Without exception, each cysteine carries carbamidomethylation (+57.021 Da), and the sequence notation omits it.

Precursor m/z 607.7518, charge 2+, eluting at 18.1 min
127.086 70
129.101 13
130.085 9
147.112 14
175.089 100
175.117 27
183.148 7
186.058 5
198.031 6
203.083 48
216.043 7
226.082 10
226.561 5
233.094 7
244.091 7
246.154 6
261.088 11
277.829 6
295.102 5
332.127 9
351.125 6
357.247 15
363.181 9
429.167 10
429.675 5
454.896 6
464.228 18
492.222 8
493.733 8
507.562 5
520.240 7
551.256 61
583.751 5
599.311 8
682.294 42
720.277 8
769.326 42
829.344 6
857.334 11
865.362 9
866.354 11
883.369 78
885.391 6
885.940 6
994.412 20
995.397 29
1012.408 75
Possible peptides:
  AMENSMSTGMR: 0.99
Chemical formula: C45H79N15O18S3
Calculated monoisotopic mass: 1213.4890 Da
Mass error: +0.1 ppm
Explained intensity: 69%
Bond coverage: 8 of 10
Observed mass: 1213.489 Da
Annotated peaks: 175.117 y1 | 363.181 y3 | 464.228 y4 | 551.256 y5 | 682.294 y6 | 769.326 y7 | 883.369 y8 | 1012.408 y9 | 203.083 b2 | 332.127 b3 | 865.362 y8-H2O | 866.354 y8-NH3 | 994.412 y9-H2O | 995.397 y9-NH3 | 175.089 a2 | 226.082 internal EN-H2O | 233.094 internal ME-CO | 244.091 internal EN | 261.088 internal ME

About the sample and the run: The digestion used trypsin. Fragmentation: HCD; instrument: Orbitrap Exploris 480.